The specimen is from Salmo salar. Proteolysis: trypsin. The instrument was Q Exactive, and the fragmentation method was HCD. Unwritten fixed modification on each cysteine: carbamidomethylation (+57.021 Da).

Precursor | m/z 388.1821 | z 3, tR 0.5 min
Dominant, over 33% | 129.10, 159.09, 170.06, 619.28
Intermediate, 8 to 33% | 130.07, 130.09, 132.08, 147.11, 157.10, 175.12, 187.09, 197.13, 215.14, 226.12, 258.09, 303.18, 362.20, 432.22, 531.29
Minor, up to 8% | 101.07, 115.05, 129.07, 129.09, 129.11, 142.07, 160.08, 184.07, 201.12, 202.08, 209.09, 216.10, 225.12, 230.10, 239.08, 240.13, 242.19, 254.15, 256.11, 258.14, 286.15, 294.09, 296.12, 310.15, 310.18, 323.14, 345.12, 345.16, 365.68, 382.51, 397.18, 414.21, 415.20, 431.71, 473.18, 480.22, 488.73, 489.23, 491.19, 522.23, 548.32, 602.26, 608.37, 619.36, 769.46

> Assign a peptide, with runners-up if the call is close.
WNDKPCSQK
Confidence in the match: 0.99
Other candidates: nothing close

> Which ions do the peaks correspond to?
147.11 = y1, 362.20 = y3, 522.23 = y4, 619.28 = y5, 310.15 = y5++, 431.71 = y7++, 488.73 = y8++, 129.10 = y1-H2O, 130.09 = y1-NH3, 258.14 = y2-NH3, 602.26 = y5-NH3, 365.68 = y6-NH3++, 480.22 = y8-NH3++, 382.51 = precursor-NH3+++, 345.12 = internal PCS, 473.18 = internal PCSQ, 101.07 = imm(Q), 159.09 = imm(W)

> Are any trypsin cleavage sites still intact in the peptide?
None.

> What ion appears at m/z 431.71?
The signal at m/z 431.71 is annotated y7++: the last 7 residues (DKPCSQK), charge 2+.